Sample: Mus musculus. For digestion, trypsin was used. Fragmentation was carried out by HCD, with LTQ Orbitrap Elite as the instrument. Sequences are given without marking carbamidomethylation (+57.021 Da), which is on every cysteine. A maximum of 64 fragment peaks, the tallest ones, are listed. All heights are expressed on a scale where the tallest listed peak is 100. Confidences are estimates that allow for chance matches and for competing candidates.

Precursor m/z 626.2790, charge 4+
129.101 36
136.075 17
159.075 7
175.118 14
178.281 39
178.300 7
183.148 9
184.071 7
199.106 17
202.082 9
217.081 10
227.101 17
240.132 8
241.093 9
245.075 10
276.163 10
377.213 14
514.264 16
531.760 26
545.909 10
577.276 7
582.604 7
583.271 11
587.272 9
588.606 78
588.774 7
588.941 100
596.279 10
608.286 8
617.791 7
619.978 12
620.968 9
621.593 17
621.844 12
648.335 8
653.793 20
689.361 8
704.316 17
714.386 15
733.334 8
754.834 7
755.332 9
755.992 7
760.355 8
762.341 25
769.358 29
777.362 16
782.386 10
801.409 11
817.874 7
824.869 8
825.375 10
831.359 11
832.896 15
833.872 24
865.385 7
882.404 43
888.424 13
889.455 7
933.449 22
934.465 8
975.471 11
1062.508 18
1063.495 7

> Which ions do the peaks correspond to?
175.118 = y1 +R; 276.163 = y2 +T; 377.213 = y3 +T; 514.264 = y4 +H; 714.386 = y6 +SL; 801.409 = y7 +S; 975.471 = y9 +SS; 1062.508 = y10 +S; 531.760 = y10^2; 596.279 = y11^2 +E; 653.793 = y12^2 +D; 704.316 = y13^2 +T; 754.834 = y14^2 +T; 202.082 = b3 +GGS; 831.359 = b11; 587.272 = y11-H2O^2; 184.071 = b3-H2O; 241.093 = b4-H2O; 136.075 = Imm-Y; 755.332 = y14^2 isotope

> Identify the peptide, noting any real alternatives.
GGSGGGSDKAGYTTDESSSSSLHTTR
Reliability: 0.99
Alternatives: none in contention

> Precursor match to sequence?
The calculated m/z is 626.2798, so the error is -1.3 ppm.

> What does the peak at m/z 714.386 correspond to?
m/z 714.386, ion y6, the last 6 residues (SLHTTR), charge 1+.

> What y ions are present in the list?
y1, y2, y3, y4, y6, y7, y9, y10, y11, y12, y13 and y14.

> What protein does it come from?
RNA-binding protein FXR2 (Fxr2, Q9WVR4), residues 400 to 425.